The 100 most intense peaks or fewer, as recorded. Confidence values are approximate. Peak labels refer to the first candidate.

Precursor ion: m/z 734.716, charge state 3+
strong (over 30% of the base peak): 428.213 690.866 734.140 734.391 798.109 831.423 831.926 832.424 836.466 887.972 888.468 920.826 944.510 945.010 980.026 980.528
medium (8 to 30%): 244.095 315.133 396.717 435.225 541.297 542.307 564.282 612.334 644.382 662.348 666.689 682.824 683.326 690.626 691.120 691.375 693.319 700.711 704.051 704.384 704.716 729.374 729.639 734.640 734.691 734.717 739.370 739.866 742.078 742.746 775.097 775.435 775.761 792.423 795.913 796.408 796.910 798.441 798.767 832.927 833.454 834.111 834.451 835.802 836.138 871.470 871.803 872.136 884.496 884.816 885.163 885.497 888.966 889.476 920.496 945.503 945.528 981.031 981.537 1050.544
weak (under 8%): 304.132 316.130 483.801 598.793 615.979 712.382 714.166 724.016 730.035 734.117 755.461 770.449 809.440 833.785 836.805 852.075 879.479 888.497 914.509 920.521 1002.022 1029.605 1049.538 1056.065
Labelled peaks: y4 564.282 | y5 +E 693.319 | y11++ 682.824 | y12++ +L 739.370 | y13++ +L 795.913 | y14++ +A 831.423 | y15++ +I 887.972 | y16++ +L 944.510 | y17++ +A 980.026 | b2 +NE 244.095 | b3 +A 315.133 | b4 +L 428.213 | b5 +I 541.297 | b6 +A 612.334 | b9++ +LLK 483.801 | parent+++ 734.717 | y11++ isotope 683.326 | y12++ isotope 739.866 | y13++ isotope 796.408 | y13++ 2nd isotope 796.910 | y14++ isotope 831.926 | y14++ 2nd isotope 832.424 | y14++ 3rd isotope 832.927 | y15++ isotope 888.468 | y15++ 2nd isotope 888.966 | y15++ 3rd isotope 889.476 | y16++ isotope 945.010 | y16++ 2nd isotope 945.503 | y17++ isotope 980.528 | y17++ 2nd isotope 981.031 | y17++ 3rd isotope 981.537
Putative IDs:
#1 NEALIALLKEGEDLEELM[Oxidation]R (0.99)
PTMs: oxidation on M18; Bonds covered: 10 of 18; Observed mass: 2201.126 Da; Order not fixed by the main ion series: N1-E2, E10-L14, E16-R19

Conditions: Sample from Bos taurus. Conditions of this sample: material: feces; setting: rewilded free-ranging herd, forest and coastal foraging; extract: microbial cell protein, in-gel tryptic digest. The protease here was trypsin. The instrument used was timsTOF Pro.